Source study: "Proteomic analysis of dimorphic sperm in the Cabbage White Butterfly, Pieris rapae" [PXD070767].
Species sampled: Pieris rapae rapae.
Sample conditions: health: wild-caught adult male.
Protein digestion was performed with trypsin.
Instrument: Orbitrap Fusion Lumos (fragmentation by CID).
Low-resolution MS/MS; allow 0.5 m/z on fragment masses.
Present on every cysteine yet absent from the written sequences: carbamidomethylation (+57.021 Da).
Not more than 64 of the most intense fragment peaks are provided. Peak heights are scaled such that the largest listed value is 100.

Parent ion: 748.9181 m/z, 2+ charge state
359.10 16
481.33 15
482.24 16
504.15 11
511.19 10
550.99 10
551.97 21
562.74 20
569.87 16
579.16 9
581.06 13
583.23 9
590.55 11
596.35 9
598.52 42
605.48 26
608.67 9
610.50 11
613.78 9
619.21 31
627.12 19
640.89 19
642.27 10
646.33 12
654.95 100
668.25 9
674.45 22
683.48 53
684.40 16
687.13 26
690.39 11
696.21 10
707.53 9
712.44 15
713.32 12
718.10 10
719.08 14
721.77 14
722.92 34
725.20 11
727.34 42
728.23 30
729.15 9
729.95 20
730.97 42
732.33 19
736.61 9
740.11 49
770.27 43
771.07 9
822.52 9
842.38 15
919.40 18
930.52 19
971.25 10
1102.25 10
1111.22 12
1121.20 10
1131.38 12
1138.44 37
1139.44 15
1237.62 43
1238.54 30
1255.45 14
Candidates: {"IKQGVEDPASIVAGL": "99%"}
Modified residues: none
Molecular formula: C66H113N17O22
Calculated mass: 1495.8246 Da
Bond coverage: 6 of 14
Protein: Dihydrolipoyllysine-residue succinyltransferase component of 2-oxoglutarate dehydrogenase complex, mitochondrial (PMACD_LOCUS14708, A0A821XEM8)
Position in protein: 452-466
Residues the ladder does not order: I1-K2, Q3-V5, P8-I11, A13-L15
Fragment matches: 359.10 = y4 | 727.34 = y8 | 842.38 = y9 | 971.25 = y10 | 1255.45 = y13 | 770.27 = b7 | 1138.44 = b11 | 1237.62 = b12 | 619.21 = b12^2+ | 654.95 = b13^2+ or b6 | 683.48 = b14^2+ or y14-18^2+ | 740.11 = parent-18^2+ | 771.07 = b7 M+1 | 1139.44 = b11 M+1 | 1238.54 = b12 M+1